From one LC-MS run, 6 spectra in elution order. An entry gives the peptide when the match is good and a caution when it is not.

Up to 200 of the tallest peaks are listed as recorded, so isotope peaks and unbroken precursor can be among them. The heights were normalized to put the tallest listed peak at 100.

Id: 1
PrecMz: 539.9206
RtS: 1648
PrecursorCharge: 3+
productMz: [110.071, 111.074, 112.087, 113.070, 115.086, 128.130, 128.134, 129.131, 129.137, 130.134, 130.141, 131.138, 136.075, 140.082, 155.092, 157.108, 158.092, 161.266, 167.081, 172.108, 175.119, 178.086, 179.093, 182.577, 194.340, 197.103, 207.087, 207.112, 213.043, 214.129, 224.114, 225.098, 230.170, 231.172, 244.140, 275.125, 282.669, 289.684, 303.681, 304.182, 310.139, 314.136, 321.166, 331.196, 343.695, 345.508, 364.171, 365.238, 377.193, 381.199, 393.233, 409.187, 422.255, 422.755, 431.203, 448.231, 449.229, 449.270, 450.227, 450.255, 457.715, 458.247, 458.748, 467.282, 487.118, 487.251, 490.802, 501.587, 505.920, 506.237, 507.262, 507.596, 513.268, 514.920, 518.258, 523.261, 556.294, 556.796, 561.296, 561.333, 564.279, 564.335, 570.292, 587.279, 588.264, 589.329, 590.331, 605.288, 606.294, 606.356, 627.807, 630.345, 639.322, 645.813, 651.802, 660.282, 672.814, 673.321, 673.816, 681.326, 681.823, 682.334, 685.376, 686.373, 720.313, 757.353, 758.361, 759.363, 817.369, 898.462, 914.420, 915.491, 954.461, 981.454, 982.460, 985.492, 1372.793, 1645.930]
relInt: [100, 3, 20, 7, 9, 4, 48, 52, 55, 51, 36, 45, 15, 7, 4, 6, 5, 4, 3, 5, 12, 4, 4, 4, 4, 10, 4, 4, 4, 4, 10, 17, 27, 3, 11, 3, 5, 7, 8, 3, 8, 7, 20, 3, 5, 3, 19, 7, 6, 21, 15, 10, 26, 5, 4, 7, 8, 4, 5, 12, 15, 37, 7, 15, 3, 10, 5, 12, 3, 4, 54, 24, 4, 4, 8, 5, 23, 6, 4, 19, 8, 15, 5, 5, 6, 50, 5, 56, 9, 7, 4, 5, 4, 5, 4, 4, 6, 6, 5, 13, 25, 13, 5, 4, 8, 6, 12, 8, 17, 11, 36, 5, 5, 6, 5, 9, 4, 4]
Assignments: immonium H at 110.07, immonium H iso1 at 111.07, immonium R-NH3 at 112.09, reporter at 128.13, reporter at 128.13, reporter at 129.13, reporter at 129.14, reporter at 130.13, reporter at 130.14, reporter at 131.14, immonium Y at 136.08, y1-H2O at 157.11, y1-NH3 at 158.09, y1 at 175.12, int(SH-CO) at 197.10, int(SH-H2O) at 207.09, int(GR) at 214.13, int(SH) at 225.10, intact tag at 230.17, intact tag iso1 at 231.17, y2-H3PO4 at 244.14, int(HH) at 275.13, b3(2+) at 303.68, b3(2+) iso1 at 304.18, int(PPD) at 310.14, b4-NH3(2+) at 343.70, a1 at 365.24, y3-H3PO4 at 381.20, b1 at 393.23, y7-H3PO4(2+) at 409.19, a2 at 422.26, b2 at 450.26, y8-H3PO4(2+) at 457.72, b6(2+) at 458.25, b6(2+) iso1 at 458.75, parent-H3PO4(3+) at 507.26, parent-H3PO4(3+) iso1 at 507.60, y4-H3PO4 at 518.26, y10-H3PO4(2+) at 564.28, b8(2+) at 570.29, b3-NH3 at 589.33, b3-NH3 iso1 at 590.33, y5-H3PO4 at 605.29, y5-H3PO4 iso1 at 606.29, b3 at 606.36, y6-H3PO4 at 720.31, y7-H3PO4 at 817.37, b6-NH3 at 898.46, y8-H3PO4 at 914.42, b6 at 915.49, b7-NH3 at 985.49
Suggested sequence: (tmt)-YGRPPDSHHS(ph)R
Est. probability: 0.99
Chemical formula: C63[13C]4H102N22[15N]O22P
Calculated mass: 1616.7412 Da
Share of listed intensity explained: 68%
Bonds covered: 6 of 10

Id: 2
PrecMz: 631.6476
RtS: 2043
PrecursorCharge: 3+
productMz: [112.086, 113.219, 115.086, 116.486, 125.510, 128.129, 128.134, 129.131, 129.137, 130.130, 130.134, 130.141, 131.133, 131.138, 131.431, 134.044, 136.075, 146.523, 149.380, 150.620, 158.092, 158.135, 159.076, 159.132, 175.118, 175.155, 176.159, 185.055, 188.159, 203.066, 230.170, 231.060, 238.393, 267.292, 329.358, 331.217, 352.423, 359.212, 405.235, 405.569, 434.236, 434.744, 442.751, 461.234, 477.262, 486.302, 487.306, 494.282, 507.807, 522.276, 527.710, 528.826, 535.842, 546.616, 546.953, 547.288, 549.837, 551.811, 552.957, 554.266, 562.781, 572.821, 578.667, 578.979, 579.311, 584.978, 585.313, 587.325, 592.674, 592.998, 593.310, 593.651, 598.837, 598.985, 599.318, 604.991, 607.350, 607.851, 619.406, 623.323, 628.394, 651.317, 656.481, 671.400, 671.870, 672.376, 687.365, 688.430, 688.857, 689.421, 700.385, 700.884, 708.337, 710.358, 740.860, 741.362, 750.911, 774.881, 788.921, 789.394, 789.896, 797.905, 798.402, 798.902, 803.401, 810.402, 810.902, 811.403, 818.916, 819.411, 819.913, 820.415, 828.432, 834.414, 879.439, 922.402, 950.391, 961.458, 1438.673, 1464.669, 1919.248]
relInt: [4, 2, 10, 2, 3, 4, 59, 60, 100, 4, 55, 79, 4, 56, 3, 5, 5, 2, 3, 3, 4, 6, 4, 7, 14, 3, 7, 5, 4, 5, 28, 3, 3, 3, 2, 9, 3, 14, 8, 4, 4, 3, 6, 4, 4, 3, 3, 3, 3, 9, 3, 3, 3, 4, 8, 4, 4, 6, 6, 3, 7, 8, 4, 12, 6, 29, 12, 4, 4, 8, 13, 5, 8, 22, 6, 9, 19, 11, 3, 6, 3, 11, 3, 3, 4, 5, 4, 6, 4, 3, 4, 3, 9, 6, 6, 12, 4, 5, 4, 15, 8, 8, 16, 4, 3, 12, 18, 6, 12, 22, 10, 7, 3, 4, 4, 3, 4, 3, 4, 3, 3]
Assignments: immonium R-NH3 at 112.09, reporter at 128.13, reporter at 128.13, reporter at 129.13, reporter at 129.14, reporter at 130.13, reporter at 130.13, reporter at 130.14, reporter at 131.13, reporter at 131.14, immonium Y at 136.08, y1-NH3 at 158.09, y1 at 175.12, intact tag at 230.17, a1 at 331.22, b1 at 359.21, b6(2+) at 461.23, a2 at 494.28, b2 at 522.28, b8(2+) at 554.27, y9-H3PO4(2+) at 572.82, parent-H3PO4(3+) at 598.99, parent-H3PO4(3+) iso1 at 599.32, y3 at 619.41, a3 at 623.32, b3 at 651.32, y4-H3PO4 at 688.43, b4 at 708.34, b7-NH3 at 961.46
Suggested sequence: (tmt)-EYEGGRGES(ph)SK(tmt)R
Est. probability: 0.90
Lower-ranked matches: (tmt)-EYEGGRGESS(ph)K(tmt)R - 0.10
Chemical formula: C70[13C]8H128N21[15N]2O29P
Calculated mass: 1891.9195 Da
Share of listed intensity explained: 51%
Bonds covered: 8 of 11

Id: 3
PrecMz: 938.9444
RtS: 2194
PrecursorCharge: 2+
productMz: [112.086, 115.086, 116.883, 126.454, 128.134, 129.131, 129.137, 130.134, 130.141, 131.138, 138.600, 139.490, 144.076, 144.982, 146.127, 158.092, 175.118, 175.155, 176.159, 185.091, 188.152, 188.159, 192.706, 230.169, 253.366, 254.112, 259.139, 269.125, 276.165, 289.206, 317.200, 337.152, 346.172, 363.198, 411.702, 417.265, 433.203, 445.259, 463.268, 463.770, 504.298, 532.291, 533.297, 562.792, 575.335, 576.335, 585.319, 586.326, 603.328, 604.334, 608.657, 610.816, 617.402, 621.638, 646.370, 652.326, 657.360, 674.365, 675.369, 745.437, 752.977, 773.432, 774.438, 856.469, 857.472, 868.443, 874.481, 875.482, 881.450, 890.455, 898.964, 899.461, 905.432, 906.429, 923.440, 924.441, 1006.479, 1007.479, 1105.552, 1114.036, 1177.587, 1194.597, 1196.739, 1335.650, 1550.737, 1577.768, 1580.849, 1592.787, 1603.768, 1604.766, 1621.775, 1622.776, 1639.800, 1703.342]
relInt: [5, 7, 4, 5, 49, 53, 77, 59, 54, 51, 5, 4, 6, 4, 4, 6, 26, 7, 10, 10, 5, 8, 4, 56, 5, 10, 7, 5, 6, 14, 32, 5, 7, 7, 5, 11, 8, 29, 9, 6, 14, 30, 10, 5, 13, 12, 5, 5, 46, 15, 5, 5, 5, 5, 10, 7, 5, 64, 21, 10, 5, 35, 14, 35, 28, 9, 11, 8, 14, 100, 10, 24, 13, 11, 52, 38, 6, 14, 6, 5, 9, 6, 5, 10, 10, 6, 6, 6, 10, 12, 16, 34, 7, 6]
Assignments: immonium R-NH3 at 112.09, reporter at 128.13, reporter at 129.13, reporter at 129.14, reporter at 130.13, reporter at 130.14, reporter at 131.14, y1-NH3 at 158.09, y1 at 175.12, int(PS) at 185.09, intact tag at 230.17, y2-NH3 at 259.14, y2 at 276.17, a1 at 289.21, b1 at 317.20, y3-NH3 at 346.17, y3 at 363.20, a2 at 417.27, y4-NH3 at 433.20, b2 at 445.26, a3 at 504.30, b3 at 532.29, b3 iso1 at 533.30, a4 at 575.34, b4-H2O at 585.32, b4 at 603.33, b4 iso1 at 604.33, a5 at 646.37, y6 at 652.33, b5 at 674.37, b5 iso1 at 675.37, a6 at 745.44, b6 at 773.43, b6 iso1 at 774.44, b7-H3PO4 at 856.47, b7-H3PO4 iso1 at 857.47, y9-H2O at 905.43, y9-H2O iso1 at 906.43, y9 at 923.44, y9 iso1 at 924.44, y10-H3PO4 at 1006.48, y11-H3PO4 at 1105.55
Suggested sequence: (tmt)-SQSAAVT(ph)PSSTTSSTR
Est. probability: 0.80
Lower-ranked matches: (tmt)-SQSAAVTPSS(ph)TTSSTR - 0.10; (tmt)-SQSAAVTPS(ph)STTSSTR - 0.05

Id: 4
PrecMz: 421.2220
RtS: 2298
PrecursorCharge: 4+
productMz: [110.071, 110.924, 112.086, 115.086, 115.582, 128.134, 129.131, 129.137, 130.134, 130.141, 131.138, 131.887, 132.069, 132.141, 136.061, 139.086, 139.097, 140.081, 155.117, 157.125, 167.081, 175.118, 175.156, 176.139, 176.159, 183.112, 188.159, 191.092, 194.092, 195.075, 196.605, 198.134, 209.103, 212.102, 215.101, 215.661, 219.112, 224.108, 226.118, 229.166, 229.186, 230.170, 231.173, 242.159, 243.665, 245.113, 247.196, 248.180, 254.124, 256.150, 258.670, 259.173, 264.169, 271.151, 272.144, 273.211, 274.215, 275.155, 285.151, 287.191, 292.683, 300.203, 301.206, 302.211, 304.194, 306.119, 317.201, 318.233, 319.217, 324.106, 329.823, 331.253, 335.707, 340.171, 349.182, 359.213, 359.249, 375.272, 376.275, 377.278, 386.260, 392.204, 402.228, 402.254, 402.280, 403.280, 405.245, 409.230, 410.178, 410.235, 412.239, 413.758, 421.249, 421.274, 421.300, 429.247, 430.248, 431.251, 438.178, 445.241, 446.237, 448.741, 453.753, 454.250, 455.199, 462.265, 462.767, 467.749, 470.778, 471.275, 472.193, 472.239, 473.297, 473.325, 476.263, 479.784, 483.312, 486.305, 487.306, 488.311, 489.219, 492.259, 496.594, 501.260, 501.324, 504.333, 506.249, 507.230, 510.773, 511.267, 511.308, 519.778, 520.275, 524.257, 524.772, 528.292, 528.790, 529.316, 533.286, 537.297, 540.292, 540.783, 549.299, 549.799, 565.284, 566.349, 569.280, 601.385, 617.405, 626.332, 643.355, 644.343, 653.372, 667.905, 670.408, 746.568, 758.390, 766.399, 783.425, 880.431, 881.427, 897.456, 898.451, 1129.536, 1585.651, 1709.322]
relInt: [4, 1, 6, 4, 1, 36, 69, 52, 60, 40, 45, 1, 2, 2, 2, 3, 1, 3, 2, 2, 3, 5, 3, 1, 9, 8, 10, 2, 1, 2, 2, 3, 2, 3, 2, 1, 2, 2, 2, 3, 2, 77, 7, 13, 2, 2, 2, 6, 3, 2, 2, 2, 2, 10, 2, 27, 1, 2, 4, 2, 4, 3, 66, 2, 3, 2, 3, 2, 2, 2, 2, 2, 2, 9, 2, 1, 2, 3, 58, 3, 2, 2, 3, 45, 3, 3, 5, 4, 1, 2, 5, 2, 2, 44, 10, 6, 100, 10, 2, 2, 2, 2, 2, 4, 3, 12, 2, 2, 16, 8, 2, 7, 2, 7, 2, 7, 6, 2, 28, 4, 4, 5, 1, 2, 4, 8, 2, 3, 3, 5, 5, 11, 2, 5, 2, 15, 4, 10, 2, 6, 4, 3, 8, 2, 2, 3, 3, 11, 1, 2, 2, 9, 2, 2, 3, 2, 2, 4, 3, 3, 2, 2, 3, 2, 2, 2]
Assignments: immonium R-NH3 at 112.09, reporter at 128.13, reporter at 129.13, reporter at 129.14, reporter at 130.13, reporter at 130.14, reporter at 131.14, reporter iso1 at 132.14, int(VD) at 215.10, int(PQ) at 226.12, intact tag at 230.17, intact tag iso1 at 231.17, int(NR) at 271.15, a1 at 273.21, a1 iso1 at 274.22, y3-NH3(2+) at 292.68, b1 at 301.21, b1 iso1 at 302.21, int(RS(ph)) at 324.11, y4-H3PO4(2+) at 335.71, y1-NH3 at 359.25, y1 at 376.28, y1 iso1 at 377.28, a2 at 402.25, b2-H2O at 412.24, y5-H3PO4(2+) at 413.76, b2 at 430.25, b2 iso1 at 431.25, b6-H2O(2+) at 448.74, y6-H3PO4(2+) at 470.78, y2-NH3 at 487.31, y2-NH3 iso1 at 488.31, b7-H3PO4(2+) at 492.26, a3 at 501.32, y2 at 504.33, b3-H2O at 511.31, y7-H3PO4(2+) at 528.29, y7-H3PO4(2+) iso1 at 528.79, b3 at 529.32, b8-H3PO4(2+) at 540.78, y3 at 601.39, b4-H2O at 626.33, b4 at 644.34, y4-H3PO4 at 670.41, b5 at 758.39, b6-NH3 at 897.46
Suggested sequence: (tmt)-AEVDNRS(ph)PQK(tmt)
Est. probability: 0.99
Chemical formula: C62[13C]8H119N18[15N]2O25P
Calculated mass: 1680.8602 Da
Share of listed intensity explained: 67%
Bonds covered: 8 of 9

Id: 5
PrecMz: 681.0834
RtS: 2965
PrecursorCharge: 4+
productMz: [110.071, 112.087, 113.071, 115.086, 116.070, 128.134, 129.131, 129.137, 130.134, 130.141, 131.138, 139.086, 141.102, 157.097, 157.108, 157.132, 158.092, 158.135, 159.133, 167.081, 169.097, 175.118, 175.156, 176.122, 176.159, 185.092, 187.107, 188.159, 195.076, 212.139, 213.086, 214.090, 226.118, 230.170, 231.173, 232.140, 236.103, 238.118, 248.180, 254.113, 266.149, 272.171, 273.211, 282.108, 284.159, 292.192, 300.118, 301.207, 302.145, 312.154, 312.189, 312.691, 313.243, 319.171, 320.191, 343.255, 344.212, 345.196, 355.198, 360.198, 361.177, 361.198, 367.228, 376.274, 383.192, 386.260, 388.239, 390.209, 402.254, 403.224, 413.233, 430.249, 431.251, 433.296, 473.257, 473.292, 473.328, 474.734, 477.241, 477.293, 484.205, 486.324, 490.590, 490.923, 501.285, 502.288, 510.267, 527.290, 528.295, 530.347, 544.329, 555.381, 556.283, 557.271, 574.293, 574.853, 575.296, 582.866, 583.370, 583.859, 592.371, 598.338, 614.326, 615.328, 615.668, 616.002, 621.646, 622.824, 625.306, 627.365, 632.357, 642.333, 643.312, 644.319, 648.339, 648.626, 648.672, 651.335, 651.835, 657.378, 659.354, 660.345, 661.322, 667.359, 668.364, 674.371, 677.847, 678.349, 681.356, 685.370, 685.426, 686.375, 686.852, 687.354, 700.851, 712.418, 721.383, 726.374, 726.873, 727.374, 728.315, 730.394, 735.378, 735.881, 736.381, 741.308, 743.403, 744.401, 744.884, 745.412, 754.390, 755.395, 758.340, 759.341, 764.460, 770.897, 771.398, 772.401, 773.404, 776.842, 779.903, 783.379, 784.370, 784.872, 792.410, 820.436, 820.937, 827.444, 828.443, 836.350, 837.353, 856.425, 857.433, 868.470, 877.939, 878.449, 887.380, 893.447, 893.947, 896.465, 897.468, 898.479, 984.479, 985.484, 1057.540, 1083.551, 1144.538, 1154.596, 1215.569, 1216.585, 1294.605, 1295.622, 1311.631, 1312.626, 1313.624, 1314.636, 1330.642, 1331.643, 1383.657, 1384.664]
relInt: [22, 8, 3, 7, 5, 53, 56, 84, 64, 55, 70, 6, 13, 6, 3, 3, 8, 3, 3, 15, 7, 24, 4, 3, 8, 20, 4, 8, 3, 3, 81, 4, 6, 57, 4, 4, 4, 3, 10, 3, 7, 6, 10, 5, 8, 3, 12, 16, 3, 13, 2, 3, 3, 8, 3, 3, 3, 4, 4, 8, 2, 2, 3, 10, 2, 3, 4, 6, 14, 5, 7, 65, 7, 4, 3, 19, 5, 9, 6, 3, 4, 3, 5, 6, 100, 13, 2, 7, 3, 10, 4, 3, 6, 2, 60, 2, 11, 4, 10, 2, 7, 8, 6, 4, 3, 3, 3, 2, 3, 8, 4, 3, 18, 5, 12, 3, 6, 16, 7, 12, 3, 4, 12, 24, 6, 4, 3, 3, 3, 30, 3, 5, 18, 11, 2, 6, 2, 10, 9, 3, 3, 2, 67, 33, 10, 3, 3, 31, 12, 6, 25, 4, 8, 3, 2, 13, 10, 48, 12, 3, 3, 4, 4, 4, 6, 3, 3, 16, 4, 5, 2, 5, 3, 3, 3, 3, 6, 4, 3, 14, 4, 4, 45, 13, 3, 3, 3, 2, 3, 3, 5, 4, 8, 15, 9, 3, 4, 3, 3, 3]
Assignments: immonium R-NH3 at 112.09, reporter at 128.13, reporter at 129.13, reporter at 129.14, reporter at 130.13, reporter at 130.14, reporter at 131.14, int(AP-CO) at 141.10, int(PS-CO) at 157.10, y1-H2O at 157.11, y1-NH3 at 158.09, int(PS-H2O) at 167.08, int(AP) at 169.10, y1 at 175.12, y1 iso1 at 176.12, int(PS) at 185.09, int(PD) at 213.09, int(PD) iso1 at 214.09, int(PAG) at 226.12, intact tag at 230.17, intact tag iso1 at 231.17, y2 at 232.14, a1 at 273.21, int(SPD-H2O) at 282.11, int(SPD) at 300.12, b1 at 301.21, y3-NH3 at 302.15, int(PDV) at 312.15, y3 at 319.17, int(PDVA) at 383.19, y4 at 390.21, a2 at 402.25, b2 at 430.25, b2 iso1 at 431.25, a3 at 473.29, y5 at 477.24, int(PSSPD) at 484.21, int(AGK(tmt)) at 486.32, b3 at 501.29, b3 iso1 at 502.29, int(GK(tmt)E) at 544.33, y6-H2O at 556.28, y6-NH3 at 557.27, y6 at 574.29, y6 iso1 at 575.30, b4 at 598.34, y10-H3PO4(2+) at 622.82, y7-H3PO4 at 643.31, y7-H3PO4 iso1 at 644.32, y11-H3PO4(2+) at 651.34, y11-H3PO4(2+) iso1 at 651.84, a5 at 657.38, int(GK(tmt)ED) at 659.35, b5-H2O at 667.36, b5-H2O iso1 at 668.36, b5 at 685.37, b5 iso1 at 686.38, y12-H3PO4(2+) at 686.85, y12-H3PO4(2+) iso1 at 687.35, int(PAGK(tmt)E) at 712.42, y13-H3PO4(2+) at 735.38, y13-H3PO4(2+) iso1 at 735.88, y13-H3PO4(2+) iso2 at 736.38, b6-H2O at 754.39, b6-H2O iso1 at 755.40, y8-H3PO4 at 758.34, y8-H3PO4 iso1 at 759.34, y14-H3PO4(2+) at 770.90, y14-H3PO4(2+) iso1 at 771.40, b6 at 772.40, b6 iso1 at 773.40, y13(2+) at 784.37, y13(2+) iso1 at 784.87, y15-H3PO4(2+) at 820.44, y15-H3PO4(2+) iso1 at 820.94, int(PAGK(tmt)ED) at 827.44, int(PAGK(tmt)ED) iso1 at 828.44, y16-H3PO4(2+) at 877.94, y9-H3PO4 at 887.38, b8 at 984.48, b8 iso1 at 985.48, b9 at 1083.55, b10 at 1154.60
Suggested sequence: (tmt)-AEAPSSPDVAPAGK(tmt)EDS(ph)PSASGR
Est. probability: 0.99
Chemical formula: C105[13C]8H184N29[15N]2O44P
Calculated mass: 2720.3060 Da
Share of listed intensity explained: 72%
Bonds covered: 15 of 22

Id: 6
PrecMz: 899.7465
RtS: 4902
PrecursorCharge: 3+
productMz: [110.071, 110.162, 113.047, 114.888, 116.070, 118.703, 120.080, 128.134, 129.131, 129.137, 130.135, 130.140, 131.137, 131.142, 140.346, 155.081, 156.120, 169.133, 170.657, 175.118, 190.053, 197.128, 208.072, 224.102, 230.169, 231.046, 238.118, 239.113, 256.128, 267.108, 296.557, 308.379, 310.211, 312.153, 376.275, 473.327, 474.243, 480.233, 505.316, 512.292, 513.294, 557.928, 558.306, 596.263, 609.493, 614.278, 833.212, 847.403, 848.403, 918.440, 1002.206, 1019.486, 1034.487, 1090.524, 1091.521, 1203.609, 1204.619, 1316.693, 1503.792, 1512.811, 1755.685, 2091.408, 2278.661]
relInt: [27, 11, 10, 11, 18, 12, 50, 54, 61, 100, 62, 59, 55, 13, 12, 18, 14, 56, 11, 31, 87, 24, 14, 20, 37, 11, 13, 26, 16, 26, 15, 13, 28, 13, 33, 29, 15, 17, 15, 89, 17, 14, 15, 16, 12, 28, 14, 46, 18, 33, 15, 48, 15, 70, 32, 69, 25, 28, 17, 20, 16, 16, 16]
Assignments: immonium H at 110.07, reporter at 128.13, reporter at 129.13, reporter at 129.14, reporter at 130.14, reporter at 130.14, reporter at 131.14, reporter at 131.14, int(PG) at 155.08, int(PV-CO) at 169.13, y1 at 175.12, b1 at 190.05, int(PV) at 197.13, int(PGT-H2O) at 238.12, int(HT) at 239.11, int(PGT) at 256.13, int(PVI) at 310.21, int(DPV) at 312.15, y4 at 512.29, y4 iso1 at 513.29, y7 at 847.40, y7 iso1 at 848.40, y8 at 918.44, y9 at 1019.49, y10 at 1090.52, y10 iso1 at 1091.52, y11 at 1203.61, y11 iso1 at 1204.62, y12 at 1316.69, y14 at 1512.81
Suggested sequence: (ac)-M(ox)NTS(ph)PGTVGSDPVILATAGYDHTVR
Est. probability: 0.75
Lower-ranked matches: (ac)-M(ox)NT(ph)SPGTVGSDPVILATAGYDHTVR - 0.10

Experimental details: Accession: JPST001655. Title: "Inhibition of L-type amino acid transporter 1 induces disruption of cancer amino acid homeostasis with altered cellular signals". The biological material was derived from Homo sapiens. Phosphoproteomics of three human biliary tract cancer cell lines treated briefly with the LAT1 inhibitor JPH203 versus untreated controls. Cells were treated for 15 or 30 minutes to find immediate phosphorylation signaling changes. Conditions of this sample: material: biliary tract cancer cells; strain: KKU-055; time: 30 min; extract: Fe(III)-IMAC phosphopeptide enrichment. Protein digestion was performed with trypsin. The experiment used Q Exactive as its mass spectrometer.